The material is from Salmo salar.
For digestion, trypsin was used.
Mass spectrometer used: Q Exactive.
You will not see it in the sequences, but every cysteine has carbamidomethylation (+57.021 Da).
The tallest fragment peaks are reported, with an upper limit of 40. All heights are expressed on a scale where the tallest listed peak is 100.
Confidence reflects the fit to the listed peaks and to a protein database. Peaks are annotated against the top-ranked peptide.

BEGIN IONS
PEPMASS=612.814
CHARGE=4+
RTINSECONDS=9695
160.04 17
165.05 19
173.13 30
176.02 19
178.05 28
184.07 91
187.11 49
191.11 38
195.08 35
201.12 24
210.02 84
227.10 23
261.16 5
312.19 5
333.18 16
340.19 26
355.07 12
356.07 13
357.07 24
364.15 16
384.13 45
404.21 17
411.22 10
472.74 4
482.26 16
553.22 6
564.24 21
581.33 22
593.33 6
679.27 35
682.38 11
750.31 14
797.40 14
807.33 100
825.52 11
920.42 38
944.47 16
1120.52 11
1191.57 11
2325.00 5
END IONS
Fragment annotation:
y3 +GEK	333.18
y4 +A	404.21
y5 +C	564.24
y6 +D	679.27
y7 +A	750.31
y8 +G	807.33
y9 +L	920.42
y11 +SL	1120.52
y12 +A	1191.57
b2 +VT	201.12
b7	682.38
b6-H2O	593.33
a2	173.13
internal-PEI	340.19
internal-SEF	364.15
internal-PEIA	411.22
internal-PEIAA	482.26
internal-PEIAAV	581.33
Peptide call: VTPEIAAVSEFLASLLGADCAGEK, 90%
Mods: only the fixed ones
Calculated monoisotopic mass: 2447.2254 Da
Share of listed intensity explained: 43%
Cleavages seen: 11 of 23
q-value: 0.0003
From protein: Apolipoprotein B-100 (LOC106571178, A0A1S3M854)
Protein positions: 449-472
Order taken from the database: V1-T2, P3-A7, V8-L12, S14-L15, G22-K24